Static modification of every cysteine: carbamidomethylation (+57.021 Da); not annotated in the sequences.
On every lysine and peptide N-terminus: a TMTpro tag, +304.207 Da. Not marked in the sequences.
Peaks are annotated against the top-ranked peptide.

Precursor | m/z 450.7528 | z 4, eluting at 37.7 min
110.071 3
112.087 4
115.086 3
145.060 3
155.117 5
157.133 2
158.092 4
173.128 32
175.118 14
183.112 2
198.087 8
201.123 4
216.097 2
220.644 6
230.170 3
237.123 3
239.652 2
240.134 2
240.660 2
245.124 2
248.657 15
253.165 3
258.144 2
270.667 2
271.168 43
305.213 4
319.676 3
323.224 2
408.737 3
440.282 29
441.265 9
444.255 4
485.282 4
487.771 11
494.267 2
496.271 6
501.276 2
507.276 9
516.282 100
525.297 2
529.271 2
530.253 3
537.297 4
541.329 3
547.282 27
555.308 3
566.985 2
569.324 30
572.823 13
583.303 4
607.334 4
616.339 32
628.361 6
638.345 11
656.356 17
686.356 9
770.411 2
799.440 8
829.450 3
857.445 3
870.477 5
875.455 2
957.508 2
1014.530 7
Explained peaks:
mz,ion
175.12,y1 +R
547.28,y5
408.74,y7^2 +LR
444.26,y8^2 +A
487.77,y9^2 +S
516.28,y10^2 +G
572.82,y11^2 +L
616.34,y12^2 +S
569.32,b2 +TY
656.36,b3 +S
158.09,y1-NH3
245.12,y2-NH3
529.27,y5-H2O
530.25,y5-NH3
686.36,y6-NH3
799.44,y7-NH3
870.48,y8-NH3
957.51,y9-NH3
1014.53,y10-NH3
507.28,y10-H2O^2
607.33,y12-H2O^2
638.35,b3-H2O
541.33,a2
628.36,a3
145.06,int(GS)
173.13,int(SL-CO)
183.11,int(SL-H2O)
198.09,int(GSA-H2O)
201.12,int(SL)
216.10,int(GSA)
240.13,int(SLG-H2O)
258.14,int(SLG)
112.09,R-NH3 immonium
305.21,tag ion
Putative peptide: TYSLGSALRPSTSR - 99%
Modified residues: only the fixed ones
Matched intensity: 69%
Backbone bonds with an ion: 8 of 13
From protein: Vimentin (VIM, P08670)
Taxon: Homo sapiens
Observed mass: 1798.982 Da

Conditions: The sample was sourced from Homo sapiens. For digestion, trypsin was used. Precursors were fragmented using HCD; instrument: Orbitrap Exploris 480.